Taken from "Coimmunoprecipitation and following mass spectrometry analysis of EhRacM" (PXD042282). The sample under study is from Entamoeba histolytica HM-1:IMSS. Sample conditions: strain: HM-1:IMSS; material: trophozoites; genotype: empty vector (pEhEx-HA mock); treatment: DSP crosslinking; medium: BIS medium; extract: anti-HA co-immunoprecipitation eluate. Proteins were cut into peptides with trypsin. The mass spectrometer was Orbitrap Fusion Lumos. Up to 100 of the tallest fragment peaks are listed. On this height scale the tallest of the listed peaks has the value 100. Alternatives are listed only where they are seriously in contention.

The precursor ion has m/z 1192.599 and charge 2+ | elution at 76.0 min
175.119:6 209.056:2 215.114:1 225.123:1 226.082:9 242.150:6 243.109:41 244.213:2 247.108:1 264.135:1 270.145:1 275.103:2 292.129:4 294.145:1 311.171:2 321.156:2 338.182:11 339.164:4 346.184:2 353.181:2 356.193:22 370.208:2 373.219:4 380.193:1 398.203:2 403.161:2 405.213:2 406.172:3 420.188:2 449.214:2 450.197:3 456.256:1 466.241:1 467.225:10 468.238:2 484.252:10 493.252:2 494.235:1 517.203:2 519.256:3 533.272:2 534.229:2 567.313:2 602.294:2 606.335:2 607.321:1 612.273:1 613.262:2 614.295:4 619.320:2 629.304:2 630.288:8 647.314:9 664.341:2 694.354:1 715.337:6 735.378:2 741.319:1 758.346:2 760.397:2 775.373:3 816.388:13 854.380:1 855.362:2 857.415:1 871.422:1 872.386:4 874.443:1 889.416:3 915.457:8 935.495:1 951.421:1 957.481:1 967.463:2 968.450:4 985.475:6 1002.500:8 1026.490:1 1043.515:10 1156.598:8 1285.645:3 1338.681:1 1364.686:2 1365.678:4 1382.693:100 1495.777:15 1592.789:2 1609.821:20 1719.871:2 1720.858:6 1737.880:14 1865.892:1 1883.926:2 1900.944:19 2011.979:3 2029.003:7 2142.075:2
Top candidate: NQLQYQNLPELQVTTFEYR, firm
Modifications: none
Molecular formula: C107H162N28O34
Calculated monoisotopic mass: 2383.1808 Da
Backbone bonds with an ion: 17 of 18
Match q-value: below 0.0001
Protein: Protein transport protein SEC23 (EHI_008730, A0A8U0WPW4)
Protein positions: 84-102
Measured neutral mass: 2383.183 Da
Assignments:
- 175.119: y1
- 215.114: a2
- 226.082: b2-NH3
- 242.150: int QL
- 243.109: b2
- 264.135: int QY-CO
- 292.129: int QY
- 321.156: y2-NH3
- 338.182: y2
- 339.164: b3-NH3
- 356.193: b3
- 370.208: int QLQ
- 405.213: int LQY
- 406.172: int YQN
- 420.188: int QYQ
- 449.214: y3-H2O
- 450.197: y3-NH3
- 456.256: a4
- 466.241: b4-H2O
- 467.225: y3
- 484.252: b4
- 519.256: int YQNL
- 533.272: int QLQY
- 534.229: int QYQN
- 567.313: int PELQV
- 614.295: y4
- 619.320: a5
- 629.304: b5-H2O
- 630.288: b5-NH3
- 647.314: b5
- 715.337: y5
- 758.346: b6-NH3
- 775.373: b6
- 816.388: y6
- 872.386: b7-NH3
- 889.416: b7
- 915.457: y7
- 985.475: b8-NH3
- 1002.500: b8
- 1026.490: y8-NH3
- 1043.515: y8
- 1156.598: y9
- 1285.645: y10
- 1364.686: y11-H2O
- 1365.678: y11-NH3
- 1382.693: y11
- 1495.777: y12
- 1592.789: y13-NH3
- 1609.821: y13
- 1719.871: y14-H2O
- 1720.858: y14-NH3
- 1737.880: y14
- 1883.926: y15-NH3
- 1900.944: y15
- 2011.979: y16-NH3
- 2029.003: y16
- 2142.075: y17